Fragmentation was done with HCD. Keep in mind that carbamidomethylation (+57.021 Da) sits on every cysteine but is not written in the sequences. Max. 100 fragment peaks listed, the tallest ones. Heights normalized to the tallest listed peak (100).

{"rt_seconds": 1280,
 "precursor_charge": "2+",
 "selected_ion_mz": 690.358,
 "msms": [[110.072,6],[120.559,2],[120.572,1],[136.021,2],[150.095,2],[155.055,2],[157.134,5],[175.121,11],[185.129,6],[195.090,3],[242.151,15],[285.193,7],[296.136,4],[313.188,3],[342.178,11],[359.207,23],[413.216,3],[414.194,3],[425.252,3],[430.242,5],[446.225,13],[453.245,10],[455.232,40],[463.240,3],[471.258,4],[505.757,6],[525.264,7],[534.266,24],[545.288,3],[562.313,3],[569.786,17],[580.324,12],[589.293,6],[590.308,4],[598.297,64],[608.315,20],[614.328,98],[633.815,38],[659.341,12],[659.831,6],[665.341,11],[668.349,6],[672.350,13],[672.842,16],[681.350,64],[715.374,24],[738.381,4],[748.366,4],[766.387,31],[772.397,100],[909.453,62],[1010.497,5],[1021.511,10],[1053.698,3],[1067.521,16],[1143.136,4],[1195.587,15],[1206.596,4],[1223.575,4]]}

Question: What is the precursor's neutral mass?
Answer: Computed: 1378.701 Da. Method: (m/z − 1.00728) × 2.

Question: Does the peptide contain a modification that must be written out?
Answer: No.

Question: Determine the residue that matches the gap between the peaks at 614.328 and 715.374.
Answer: The two peaks differ by 101.046; this matches threonine (T), residue mass 101.048.

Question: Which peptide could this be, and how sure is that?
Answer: LAGAGTHGTPSAPSR 99%

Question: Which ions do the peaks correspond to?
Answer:
* 175.121 = y1
* 359.207 = y3
* 430.242 = y4
* 614.328 = y6
* 715.374 = y7
* 772.397 = y8
* 909.453 = y9
* 455.232 = y9²⁺
* 1010.497 = y10
* 505.757 = y10²⁺
* 1067.521 = y11
* 534.266 = y11²⁺
* 569.786 = y12²⁺
* 1195.587 = y13
* 598.297 = y13²⁺
* 633.815 = y14²⁺
* 185.129 = b2
* 242.151 = b3
* 313.188 = b4
* 471.258 = b6
* 608.315 = b7
* 665.341 = b8
* 766.387 = b9
* 1021.511 = b12
* 342.178 = y3-NH3
* 413.216 = y4-NH3
* 446.225 = y9-H2O²⁺
* 525.264 = y11-H2O²⁺
* 589.293 = y13-H2O²⁺
* 453.245 = b6-H2O
* 590.308 = b7-H2O
* 157.134 = a2
* 285.193 = a4
* 580.324 = a7
* 681.350 = precursor-H2O²⁺
* 195.090 = int(HG)
* 296.136 = int(GTH)
* 110.072 = immonium H